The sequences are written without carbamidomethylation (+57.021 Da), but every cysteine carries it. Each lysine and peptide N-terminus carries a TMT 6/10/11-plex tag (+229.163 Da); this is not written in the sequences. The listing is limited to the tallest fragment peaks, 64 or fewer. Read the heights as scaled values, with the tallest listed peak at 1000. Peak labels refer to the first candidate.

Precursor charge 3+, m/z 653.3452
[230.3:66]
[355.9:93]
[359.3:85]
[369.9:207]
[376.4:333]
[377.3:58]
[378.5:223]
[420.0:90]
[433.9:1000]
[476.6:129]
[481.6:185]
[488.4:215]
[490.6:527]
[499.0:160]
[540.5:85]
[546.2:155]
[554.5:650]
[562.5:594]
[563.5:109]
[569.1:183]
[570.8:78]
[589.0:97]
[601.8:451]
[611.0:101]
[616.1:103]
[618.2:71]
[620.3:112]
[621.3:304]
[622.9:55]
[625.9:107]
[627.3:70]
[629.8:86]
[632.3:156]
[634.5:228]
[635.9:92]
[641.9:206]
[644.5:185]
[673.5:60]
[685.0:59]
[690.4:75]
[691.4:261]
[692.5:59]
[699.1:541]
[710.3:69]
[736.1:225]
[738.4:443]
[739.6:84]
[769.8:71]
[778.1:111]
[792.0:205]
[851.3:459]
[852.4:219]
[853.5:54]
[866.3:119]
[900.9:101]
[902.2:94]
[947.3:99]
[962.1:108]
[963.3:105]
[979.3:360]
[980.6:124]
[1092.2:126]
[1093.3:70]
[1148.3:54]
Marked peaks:
376.4	y1+ +K
562.5	y2+ +W
691.4	y3+ +E
851.3	y4+ +C
611.0	y7++ +QLQ
736.1	y9++ +LH
359.3	b1+ +E
488.4	b2+ +E
738.4	b4+ +LH
369.9	b4++
866.3	b5+ +Q
433.9	b5++
554.5	b7++ +LQ
634.5	b8++ +C
699.1	b9++ +E
792.0	b10++ +W
673.5	y3-H2O+
710.3	a4+
490.6	b6++ or y5++
979.3	y5+ or b6+
377.3	y1+ iso1
563.5	y2+ iso1
692.5	y3+ iso1
852.4	y4+ iso1
ID: EELHQLQCEWK (confidence 99%)
Modifications: only the fixed ones
Formula: C81[13C]8H138N20[15N]2O25S
Theoretical neutral mass: 1957.0133 Da
Mass error: +0.2 ppm
Intensity explained: 59%
Bonds covered: 8 of 10
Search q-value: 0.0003
Source protein: Midasin (MDN1, Q9NU22)
Species: Homo sapiens
Observed mass: 1957.014 Da
Residues the ladder does not order: L3-H4, L6-Q7

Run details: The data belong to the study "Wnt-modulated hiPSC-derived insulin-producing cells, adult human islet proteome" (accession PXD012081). The sample material stems from Homo sapiens. Conditions of this sample: run type: fraction series; material: hiPSC-derived pancreatic endocrine cells and adult pancreatic islets (mixed in TMT pool); extract: basic pH reversed-phase peptide fraction. Protease used: trypsin. MS2 spectra: CID, acquired on Orbitrap Fusion. The fragment scans are low resolution (about ±0.5 m/z).